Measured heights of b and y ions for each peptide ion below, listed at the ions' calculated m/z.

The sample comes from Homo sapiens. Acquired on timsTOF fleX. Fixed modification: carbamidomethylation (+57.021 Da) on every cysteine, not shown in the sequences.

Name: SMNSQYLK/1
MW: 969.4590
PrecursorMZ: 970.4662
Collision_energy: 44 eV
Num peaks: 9
260.197 76 y2
333.123 680 b3
420.155 839 b4
423.260 336 y3
551.319 235 y4
638.351 999 y5
711.277 479 b6
752.394 243 y6
824.361 269 b7

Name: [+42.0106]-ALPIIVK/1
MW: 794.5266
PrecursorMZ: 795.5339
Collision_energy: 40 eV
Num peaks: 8
246.181 530 y2
324.192 469 b3
359.265 340 y3
437.276 515 b4
550.360 386 b5
569.402 976 y5
649.428 431 b6
682.486 999 y6

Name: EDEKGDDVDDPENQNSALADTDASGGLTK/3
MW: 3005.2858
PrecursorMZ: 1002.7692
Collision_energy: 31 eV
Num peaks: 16
475.287 98 y5
562.320 717 y6
633.357 413 y7
748.384 727 y8
793.808 749 b14(2+)
888.358 586 b8
944.948 717 y19(2+)
964.458 586 y10
986.406 760 b18(2+)
1002.461 326 y20(2+)
1003.385 999 b9
1035.495 228 y11
1079.438 815 b20(2+)
1118.412 771 b10
1187.475 510 b22(2+)
1420.691 348 y15

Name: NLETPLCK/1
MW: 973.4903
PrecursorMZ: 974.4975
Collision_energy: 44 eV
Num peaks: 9
307.143 404 y2
458.225 297 b4
517.280 999 y4
555.277 329 b5
618.328 531 y5
668.361 420 b6
747.371 218 y6
828.392 230 b7
860.455 194 y7

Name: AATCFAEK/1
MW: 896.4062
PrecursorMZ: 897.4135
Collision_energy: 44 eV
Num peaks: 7
347.193 999 y3
494.261 266 y4
551.228 771 b5
622.265 333 b6
654.292 219 y5
751.308 552 b7
755.339 466 y6

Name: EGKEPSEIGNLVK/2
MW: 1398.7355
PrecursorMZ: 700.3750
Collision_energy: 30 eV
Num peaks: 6
444.209 999 b4
643.414 824 y6
870.420 287 b8
956.541 262 y9
1041.485 400 b10
1085.584 112 y10

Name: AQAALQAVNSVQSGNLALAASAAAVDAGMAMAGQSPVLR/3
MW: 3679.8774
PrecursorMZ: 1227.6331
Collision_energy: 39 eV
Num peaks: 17
484.324 425 y4
571.356 246 y5
699.415 410 y6
751.876 425 y15(2+)
753.425 529 b8
756.436 283 y7
787.395 201 y16(2+)
827.473 507 y8
954.500 388 b10
958.514 611 y9
1029.527 440 y22(2+)
1029.551 999 y10
1217.613 291 y12
1288.650 67 y13
1364.199 455 y29(2+)
1403.677 507 y14
1549.790 261 y33(2+)

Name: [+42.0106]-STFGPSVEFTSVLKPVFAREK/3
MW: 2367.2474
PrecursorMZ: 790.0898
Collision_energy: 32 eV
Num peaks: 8
503.294 964 y4
637.385 952 y11(2+)
749.430 223 y6
761.893 764 b14(2+)
810.419 999 b15(2+)
859.954 987 b16(2+)
1095.499 517 b10
1273.763 740 y11

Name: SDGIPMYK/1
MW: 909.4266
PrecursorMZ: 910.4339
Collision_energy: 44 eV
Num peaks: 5
373.172 475 b4
538.269 999 y4
651.353 254 y5
708.375 483 y6
764.328 180 b7

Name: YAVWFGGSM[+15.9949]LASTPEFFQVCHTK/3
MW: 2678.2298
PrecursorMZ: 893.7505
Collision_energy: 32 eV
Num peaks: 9
520.255 268 b4
545.250 333 y4
667.324 362 b5
781.367 246 b7
906.426 246 y15(2+)
949.942 999 y16(2+)
1006.964 666 y18(2+)
1080.498 326 y19(2+)
1173.538 333 y20(2+)

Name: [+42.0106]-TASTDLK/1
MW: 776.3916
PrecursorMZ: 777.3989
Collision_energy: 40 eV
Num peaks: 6
260.197 422 y2
302.135 777 b3
375.224 910 y3
403.182 999 b4
518.209 710 b5
631.293 588 b6

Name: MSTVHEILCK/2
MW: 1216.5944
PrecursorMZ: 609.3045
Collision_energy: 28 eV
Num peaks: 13
320.127 685 b3
420.228 999 y3
533.312 290 y4
556.255 604 b5
662.354 418 y5
685.297 546 b6
798.381 964 b7
799.413 604 y6
898.482 325 y7
911.466 953 b8
999.529 534 y8
1071.496 883 b9
1086.561 430 y9

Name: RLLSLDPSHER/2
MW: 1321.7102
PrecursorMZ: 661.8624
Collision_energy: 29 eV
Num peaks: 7
583.393 312 b5
625.305 999 y5
698.420 673 b6
740.332 163 y6
882.504 71 b8
1148.606 354 b10
1166.616 475 y10

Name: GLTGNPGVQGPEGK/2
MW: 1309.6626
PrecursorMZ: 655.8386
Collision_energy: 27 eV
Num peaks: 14
272.160 474 b3
430.230 824 y4
443.225 814 b5
487.251 618 y5
597.299 227 b7
615.310 999 y6
696.367 443 b8
714.378 268 y7
771.400 546 y8
824.426 773 b9
868.452 886 y9
982.495 402 y10
1039.517 371 y11
1107.543 536 b12